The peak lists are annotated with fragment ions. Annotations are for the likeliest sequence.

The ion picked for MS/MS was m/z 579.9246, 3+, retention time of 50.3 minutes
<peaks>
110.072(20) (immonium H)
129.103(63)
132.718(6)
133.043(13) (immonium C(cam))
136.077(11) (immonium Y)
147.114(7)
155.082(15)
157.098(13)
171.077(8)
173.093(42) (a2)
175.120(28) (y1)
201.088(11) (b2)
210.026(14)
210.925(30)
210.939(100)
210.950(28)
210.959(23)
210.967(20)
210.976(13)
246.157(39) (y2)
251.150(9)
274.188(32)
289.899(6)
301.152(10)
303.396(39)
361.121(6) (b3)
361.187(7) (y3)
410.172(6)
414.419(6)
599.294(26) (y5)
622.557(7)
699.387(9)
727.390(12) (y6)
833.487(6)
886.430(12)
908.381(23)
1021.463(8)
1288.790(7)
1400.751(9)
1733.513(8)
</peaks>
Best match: AEC[Carbamidomethyl]TAEDAYKHTDAR (0.99)
Mods: carbamidomethylation on C3 | Molecular formula: C70H108N22O28S | Source protein: Malic enzyme (Men-b, E1JIZ4) | Residues: 453-467 | Neutral mass: 1736.752 Da | Order not fixed by the main ion series: A1-E2, T4-Y9, H11-T12

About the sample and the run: The sample originates from Drosophila melanogaster. Digestion protease: trypsin. Fragmentation was done with HCD.